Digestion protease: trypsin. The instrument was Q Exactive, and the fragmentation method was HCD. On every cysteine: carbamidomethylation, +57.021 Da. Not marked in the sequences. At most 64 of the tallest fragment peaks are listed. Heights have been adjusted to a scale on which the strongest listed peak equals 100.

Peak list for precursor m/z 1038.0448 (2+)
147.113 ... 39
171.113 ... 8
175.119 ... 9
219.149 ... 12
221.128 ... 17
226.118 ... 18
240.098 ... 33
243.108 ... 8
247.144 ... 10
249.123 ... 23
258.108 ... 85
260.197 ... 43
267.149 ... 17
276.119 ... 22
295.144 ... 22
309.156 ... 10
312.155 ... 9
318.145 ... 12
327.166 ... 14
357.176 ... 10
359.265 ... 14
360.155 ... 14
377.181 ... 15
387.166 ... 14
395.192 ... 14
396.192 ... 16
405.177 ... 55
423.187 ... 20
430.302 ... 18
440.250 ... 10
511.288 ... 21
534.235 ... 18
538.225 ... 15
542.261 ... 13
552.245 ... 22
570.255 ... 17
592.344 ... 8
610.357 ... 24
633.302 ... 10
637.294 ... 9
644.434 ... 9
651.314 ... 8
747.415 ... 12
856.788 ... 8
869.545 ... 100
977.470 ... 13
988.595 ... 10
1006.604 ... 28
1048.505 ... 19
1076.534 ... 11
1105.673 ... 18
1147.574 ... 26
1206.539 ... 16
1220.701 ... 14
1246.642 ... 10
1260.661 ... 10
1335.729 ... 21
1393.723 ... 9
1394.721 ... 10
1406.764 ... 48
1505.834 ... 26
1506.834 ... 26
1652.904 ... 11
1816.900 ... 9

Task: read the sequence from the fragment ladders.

From precursor m/z 1038.0448 and charge 2+, the neutral mass comes to 2074.075 Da.

We read the y series from the C-terminus, starting from water plus a proton (19.018):
y1 147.113: +128.095 = K
y2 260.197: +113.084 = L/I
y3 359.265: +99.068 = V
y4 430.302: +71.037 = A
y6 644.434: +214.132 = a gap (could be L/I + T, in either order)
y8 869.545: +225.111 = a gap (could be P + Q, in either order)
y9 1006.604: +137.059 = H
y10 1105.673: +99.069 = V
y11 1220.701: +115.028 = D
y12 1335.729: +115.028 = D
y13 1406.764: +71.035 = A
y14 1505.834: +99.070 = V
y15 1652.904: +147.070 = F
Beyond the last y ion, up to the whole peptide (MH+): 422.18 = a gap (residues unknown)

b ladder, starting at 1.007 for a proton, read from the N-terminus:
b? 276.119: +275.112 = a gap (could be F + Q, or K + M(+15.99), or M(+15.99) + Q, in either order)
b? 423.187: +147.068 = F
b? 570.255: +147.068 = F
b? 1206.539: +636.284 = a gap (residues unknown)

Result: <gap 275.112>FFVADDVH<gap 225.111><gap 214.132>AVLK, incomplete where a mass is shown. Each L may be isoleucine.

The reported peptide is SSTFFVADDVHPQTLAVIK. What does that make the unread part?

Gap 275.112 -> SST (275.112)
Gap 225.111 -> PQ (225.111)
Gap 214.132 -> TL (214.132)
Total: 2074.074 Da calculated, 2074.075 Da from the precursor.

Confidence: high, 99%
Assigned peaks:
y8	869.55
b3-H2O	258.11
b4-H2O	405.18
y13	1406.76
y2	260.20
y1	147.11
y9	1006.60
y14 M+1	1506.83
y14	1505.83
internal-PQTLAV	610.36
internal-TF	249.12
internal-FF	295.14
b3	276.12
b5-H2O	552.25
y12	1335.73
internal-PQTLA	511.29
b4	423.19
y4	430.30
internal-PQ	226.12
y10	1105.67
internal-TF-CO	221.13
b5	570.26
internal-FF-CO	267.15
b11	1206.54
internal-TFF	396.19
a4	395.19
internal-PQT	327.17
y11	1220.70
y3	359.27
a5	542.26
internal-FV-CO	219.15
y15	1652.90
y9-H2O	988.60
internal-FV	247.14
internal-PQTL	440.25
internal-PQT-H2O	309.16
y6	644.43
b6-H2O	651.31
internal-VA	171.11